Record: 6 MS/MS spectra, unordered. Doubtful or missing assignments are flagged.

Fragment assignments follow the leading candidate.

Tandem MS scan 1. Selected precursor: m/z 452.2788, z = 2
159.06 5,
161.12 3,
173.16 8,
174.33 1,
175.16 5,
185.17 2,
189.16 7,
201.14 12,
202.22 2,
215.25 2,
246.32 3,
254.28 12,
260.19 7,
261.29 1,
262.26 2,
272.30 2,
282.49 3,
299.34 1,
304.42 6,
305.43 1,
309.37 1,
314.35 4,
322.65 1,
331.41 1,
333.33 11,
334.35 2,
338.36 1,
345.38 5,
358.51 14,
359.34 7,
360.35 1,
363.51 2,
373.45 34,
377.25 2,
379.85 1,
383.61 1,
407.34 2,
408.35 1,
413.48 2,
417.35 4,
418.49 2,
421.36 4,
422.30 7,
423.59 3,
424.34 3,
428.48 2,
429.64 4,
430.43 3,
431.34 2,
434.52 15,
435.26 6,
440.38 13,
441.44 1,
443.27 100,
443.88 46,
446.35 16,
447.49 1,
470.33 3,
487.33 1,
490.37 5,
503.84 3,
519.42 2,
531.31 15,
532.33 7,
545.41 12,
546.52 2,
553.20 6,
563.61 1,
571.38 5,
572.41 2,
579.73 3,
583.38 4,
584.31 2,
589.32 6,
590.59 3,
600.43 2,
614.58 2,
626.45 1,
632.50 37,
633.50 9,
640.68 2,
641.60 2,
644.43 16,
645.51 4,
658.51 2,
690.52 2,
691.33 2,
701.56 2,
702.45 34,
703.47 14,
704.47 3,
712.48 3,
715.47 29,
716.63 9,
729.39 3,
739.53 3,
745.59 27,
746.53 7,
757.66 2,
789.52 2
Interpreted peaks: y2 +VK at 246.32 | y3 +S at 333.33 | y4 +I at 446.35 | y5 +V at 545.41 | y6 +S at 632.50 | y7 +L at 745.59 | y7 2+ at 373.45 | b3 +GTL at 272.30 | b6 +SVI at 571.38 | b7 +S at 658.51 | b8 +V at 757.66 | b3-H2O at 254.28 | b5-H2O at 440.38 | b8-H2O at 739.53 | parent-H2O 2+ at 443.27 | b5-H2O iso1 at 441.44 | y4 iso1 at 447.49 | y5 iso1 at 546.52 | b6 iso1 at 572.41 | y6 iso1 at 633.50 | y7 iso1 at 746.53
Peptide call: GTLSVISVK
Probability correct: 98%
Modified residues: none
Measured neutral mass: 902.543 Da

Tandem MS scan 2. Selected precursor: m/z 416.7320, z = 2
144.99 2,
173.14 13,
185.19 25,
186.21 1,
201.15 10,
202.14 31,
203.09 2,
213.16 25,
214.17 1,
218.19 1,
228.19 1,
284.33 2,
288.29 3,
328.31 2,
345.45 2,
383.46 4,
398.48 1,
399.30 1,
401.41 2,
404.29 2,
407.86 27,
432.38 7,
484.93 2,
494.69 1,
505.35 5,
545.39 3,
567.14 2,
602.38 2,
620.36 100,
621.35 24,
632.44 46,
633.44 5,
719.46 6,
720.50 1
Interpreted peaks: y2 +AK at 218.19 | y3 +W at 404.29 | y4 +T at 505.35 | y5 +D at 620.36 | y6 +V at 719.46 | b2 +LV at 213.16 | b3 +D at 328.31 | y2-NH3 at 201.15 | a2 at 185.19 | parent-H2O 2+ at 407.86 | y5 iso1 at 621.35 | y6 iso1 at 720.50
Peptide call: LVDTWAK
Probability correct: 90%
Modified residues: none
Measured neutral mass: 831.449 Da

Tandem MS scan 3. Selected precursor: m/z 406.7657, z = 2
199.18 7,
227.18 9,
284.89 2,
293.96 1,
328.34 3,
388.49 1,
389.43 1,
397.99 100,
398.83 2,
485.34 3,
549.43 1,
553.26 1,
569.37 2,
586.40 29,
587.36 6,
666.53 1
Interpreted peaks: y4 at 485.34 | y5 +T at 586.40 | b2 +LL at 227.18 | b3 +T at 328.34 | a2 at 199.18 | parent-H2O 2+ at 397.99 | y5 iso1 at 587.36
Peptide call: LLTPQIK
Probability correct: 85%
Modified residues: none
Measured neutral mass: 811.517 Da

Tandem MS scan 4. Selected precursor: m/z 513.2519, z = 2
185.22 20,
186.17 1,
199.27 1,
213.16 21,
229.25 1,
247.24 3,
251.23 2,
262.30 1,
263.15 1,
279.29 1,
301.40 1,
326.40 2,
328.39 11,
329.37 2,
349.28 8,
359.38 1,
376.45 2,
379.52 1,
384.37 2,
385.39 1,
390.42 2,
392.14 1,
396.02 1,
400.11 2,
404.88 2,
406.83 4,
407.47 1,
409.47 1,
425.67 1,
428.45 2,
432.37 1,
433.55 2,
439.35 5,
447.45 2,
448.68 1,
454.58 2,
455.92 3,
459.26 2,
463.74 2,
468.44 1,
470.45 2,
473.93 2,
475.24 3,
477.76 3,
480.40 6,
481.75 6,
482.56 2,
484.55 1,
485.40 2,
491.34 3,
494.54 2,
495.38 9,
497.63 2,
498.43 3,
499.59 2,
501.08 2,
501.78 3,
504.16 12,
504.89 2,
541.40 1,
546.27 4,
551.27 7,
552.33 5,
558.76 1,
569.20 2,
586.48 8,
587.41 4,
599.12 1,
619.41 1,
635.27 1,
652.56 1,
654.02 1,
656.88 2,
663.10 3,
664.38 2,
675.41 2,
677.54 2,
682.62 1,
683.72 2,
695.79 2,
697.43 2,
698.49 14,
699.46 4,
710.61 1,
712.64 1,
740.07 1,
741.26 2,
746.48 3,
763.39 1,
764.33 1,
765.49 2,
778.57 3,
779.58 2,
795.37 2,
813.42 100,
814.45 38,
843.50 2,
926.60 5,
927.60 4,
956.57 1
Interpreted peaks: nothing assigned
Peptide call: none found
Measured neutral mass: 1024.489 Da

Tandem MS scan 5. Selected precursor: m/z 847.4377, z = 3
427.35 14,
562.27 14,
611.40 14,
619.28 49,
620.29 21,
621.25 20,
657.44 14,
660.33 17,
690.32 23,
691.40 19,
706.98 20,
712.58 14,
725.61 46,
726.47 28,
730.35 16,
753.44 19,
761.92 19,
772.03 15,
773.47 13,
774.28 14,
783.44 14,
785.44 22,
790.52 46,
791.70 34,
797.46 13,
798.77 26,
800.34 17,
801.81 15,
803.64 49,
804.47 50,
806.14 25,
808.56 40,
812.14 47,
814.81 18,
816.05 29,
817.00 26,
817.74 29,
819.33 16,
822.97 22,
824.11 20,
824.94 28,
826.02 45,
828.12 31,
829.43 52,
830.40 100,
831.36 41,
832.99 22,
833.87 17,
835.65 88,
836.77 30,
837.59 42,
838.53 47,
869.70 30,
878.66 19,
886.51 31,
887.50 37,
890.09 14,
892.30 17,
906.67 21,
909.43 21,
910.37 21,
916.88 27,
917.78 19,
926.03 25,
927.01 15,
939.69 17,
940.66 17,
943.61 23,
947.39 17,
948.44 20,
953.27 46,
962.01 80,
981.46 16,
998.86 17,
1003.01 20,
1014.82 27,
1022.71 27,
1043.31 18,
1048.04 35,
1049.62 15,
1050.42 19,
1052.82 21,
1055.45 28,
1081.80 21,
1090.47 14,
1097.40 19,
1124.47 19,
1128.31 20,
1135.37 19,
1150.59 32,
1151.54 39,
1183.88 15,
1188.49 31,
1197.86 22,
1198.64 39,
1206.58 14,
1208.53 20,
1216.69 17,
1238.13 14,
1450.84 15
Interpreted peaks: nothing assigned
Peptide call: no confident match
Measured neutral mass: 2539.291 Da

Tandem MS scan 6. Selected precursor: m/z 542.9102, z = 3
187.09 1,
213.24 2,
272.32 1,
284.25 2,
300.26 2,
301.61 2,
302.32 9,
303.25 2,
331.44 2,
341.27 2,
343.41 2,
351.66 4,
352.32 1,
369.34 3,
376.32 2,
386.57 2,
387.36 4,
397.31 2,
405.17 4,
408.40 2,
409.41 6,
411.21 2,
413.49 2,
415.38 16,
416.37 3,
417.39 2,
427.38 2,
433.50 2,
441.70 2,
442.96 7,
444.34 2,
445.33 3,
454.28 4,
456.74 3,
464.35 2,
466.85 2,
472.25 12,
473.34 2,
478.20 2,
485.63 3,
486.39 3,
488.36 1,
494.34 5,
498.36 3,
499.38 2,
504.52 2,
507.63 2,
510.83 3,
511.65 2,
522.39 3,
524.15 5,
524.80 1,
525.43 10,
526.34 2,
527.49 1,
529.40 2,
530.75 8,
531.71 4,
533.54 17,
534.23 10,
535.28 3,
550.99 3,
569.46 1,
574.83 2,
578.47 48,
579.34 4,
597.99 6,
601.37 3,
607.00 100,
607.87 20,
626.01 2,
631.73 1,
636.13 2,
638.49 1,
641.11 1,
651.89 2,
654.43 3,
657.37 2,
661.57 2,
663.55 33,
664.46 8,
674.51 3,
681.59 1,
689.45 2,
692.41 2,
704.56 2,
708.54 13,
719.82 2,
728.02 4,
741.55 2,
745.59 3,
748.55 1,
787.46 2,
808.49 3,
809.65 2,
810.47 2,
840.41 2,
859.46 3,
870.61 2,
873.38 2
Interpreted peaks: nothing assigned
Peptide call: none found
Measured neutral mass: 1625.709 Da

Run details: Organisms in this study: Bathymodiolus thermophilus and Bathymodiolus azoricus. Enzyme: trypsin. Expect fragment mass errors of up to 0.5 m/z.